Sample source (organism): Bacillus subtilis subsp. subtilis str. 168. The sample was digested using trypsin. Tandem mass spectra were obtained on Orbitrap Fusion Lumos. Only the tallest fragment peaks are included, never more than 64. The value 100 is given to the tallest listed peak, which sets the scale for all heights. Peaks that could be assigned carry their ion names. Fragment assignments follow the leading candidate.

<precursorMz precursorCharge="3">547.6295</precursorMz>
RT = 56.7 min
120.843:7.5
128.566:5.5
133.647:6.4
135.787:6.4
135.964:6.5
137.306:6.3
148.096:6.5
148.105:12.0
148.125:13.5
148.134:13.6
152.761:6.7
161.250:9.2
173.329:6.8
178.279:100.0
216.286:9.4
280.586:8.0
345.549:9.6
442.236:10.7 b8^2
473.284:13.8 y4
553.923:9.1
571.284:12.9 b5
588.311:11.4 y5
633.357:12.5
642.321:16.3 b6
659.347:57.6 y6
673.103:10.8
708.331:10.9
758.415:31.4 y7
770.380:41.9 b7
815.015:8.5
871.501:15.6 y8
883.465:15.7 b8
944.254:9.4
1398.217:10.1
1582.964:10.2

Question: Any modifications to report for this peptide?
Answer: None to report.

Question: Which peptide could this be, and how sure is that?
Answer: RADLDAQLVADNIAR, 0.99